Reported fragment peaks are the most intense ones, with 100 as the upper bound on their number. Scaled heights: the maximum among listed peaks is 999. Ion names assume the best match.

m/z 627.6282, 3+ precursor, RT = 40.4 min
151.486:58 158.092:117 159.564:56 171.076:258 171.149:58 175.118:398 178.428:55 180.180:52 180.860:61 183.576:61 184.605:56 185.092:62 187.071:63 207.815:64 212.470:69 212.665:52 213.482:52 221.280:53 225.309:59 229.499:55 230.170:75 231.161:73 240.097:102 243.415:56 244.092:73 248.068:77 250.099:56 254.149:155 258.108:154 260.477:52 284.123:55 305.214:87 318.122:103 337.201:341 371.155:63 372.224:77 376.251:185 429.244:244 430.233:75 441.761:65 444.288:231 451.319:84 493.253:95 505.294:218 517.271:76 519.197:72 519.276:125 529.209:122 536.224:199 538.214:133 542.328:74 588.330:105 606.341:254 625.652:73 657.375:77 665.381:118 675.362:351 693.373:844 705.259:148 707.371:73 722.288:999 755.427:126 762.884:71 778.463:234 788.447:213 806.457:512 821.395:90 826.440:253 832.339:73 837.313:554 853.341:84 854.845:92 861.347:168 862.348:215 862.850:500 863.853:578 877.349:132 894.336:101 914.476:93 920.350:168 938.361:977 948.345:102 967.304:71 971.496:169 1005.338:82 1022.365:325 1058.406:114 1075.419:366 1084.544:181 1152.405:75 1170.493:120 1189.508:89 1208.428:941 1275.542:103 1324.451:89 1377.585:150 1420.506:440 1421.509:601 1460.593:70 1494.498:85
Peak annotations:
722.288: y6
938.361: y8
693.373: b4
837.313: y7
806.457: b5
175.118: y1
1075.419: y9
675.362: b4-H2O
606.341: b3
778.463: a5
505.294: b2
788.447: b5-H2O
536.224: y4
376.251: b1
920.350: y8-H2O
705.259: y6-NH3
538.214: y9++
529.209: y9-H2O++
1170.493: y10-H2O
665.381: a4
158.092: y1-NH3
588.330: b3-H2O
318.122: y2-NH3
1275.542: y11
305.214: cleaved tag
248.068: internal-SC(cam)
244.092: internal-EN
519.197: y4-NH3
187.071: internal-GE
159.564: y2-NH3++
Best candidate: (tmtpro)-AETSLHTDGENSC(cam)R - firm
Share of listed intensity explained: 45%; Bonds covered: 10 of 13; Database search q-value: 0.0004; From protein: Xylosyltransferase 1 (XYLT1, Q86Y38); Observed mass: 1879.863 Da; Order not fixed by the main ion series: G9-E10, N11-C13

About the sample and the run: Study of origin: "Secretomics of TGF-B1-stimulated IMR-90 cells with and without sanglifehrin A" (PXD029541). Sample: Homo sapiens. Proteolysis: trypsin.